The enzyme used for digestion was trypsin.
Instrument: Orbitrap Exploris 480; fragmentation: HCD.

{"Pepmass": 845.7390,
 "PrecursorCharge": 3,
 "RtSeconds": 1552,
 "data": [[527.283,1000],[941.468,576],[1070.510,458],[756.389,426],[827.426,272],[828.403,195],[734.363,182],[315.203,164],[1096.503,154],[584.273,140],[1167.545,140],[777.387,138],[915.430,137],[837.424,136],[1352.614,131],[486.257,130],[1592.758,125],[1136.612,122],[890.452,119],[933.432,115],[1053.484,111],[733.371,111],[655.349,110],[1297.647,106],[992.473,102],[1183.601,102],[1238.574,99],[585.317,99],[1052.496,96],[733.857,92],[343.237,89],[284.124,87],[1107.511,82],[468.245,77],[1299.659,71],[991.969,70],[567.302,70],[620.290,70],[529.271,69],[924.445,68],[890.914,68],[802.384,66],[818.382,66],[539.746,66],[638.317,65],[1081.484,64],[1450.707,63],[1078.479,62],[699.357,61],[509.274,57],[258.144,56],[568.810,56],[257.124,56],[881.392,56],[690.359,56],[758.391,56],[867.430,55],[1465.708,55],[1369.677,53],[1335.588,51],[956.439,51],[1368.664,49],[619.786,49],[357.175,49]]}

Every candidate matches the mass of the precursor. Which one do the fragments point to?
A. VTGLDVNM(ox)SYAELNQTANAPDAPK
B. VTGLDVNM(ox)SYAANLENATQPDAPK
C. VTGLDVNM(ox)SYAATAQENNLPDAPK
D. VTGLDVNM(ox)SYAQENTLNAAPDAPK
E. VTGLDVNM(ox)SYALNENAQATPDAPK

Candidate B, VTGLDVNM(ox)SYAANLENATQPDAPK. b and y ions matched in the spectrum: 10 for A, 20 for B, 12 for C, 10 for D and 11 for E.

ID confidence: 0.99
Ions assigned: int. AAN = 257.124, b3 = 258.144, int. PDA = 284.124, y3 = 315.203, int. NLE = 357.175, b5-18 = 468.245, b5 = 486.257, y5-18 = 509.274, y5 = 527.283, b6 = 585.317, y6-17 = 638.317, y6 = 655.349, b7 = 699.357, y7 = 756.389, y8 = 827.426, b8-18 = 828.403, b9-18 = 915.430, y9-17 = 924.445, b9 = 933.432, y9 = 941.468, y10-18 = 1052.496, y10-17 = 1053.484, y10 = 1070.510, b10-18 = 1078.479, b10 = 1096.503, b11 = 1167.545, y11 = 1183.601, b12 = 1238.574, y12 = 1297.647, b13-17 = 1335.588, b13 = 1352.614, y13 = 1368.664, y13+i = 1369.677, b14 = 1465.708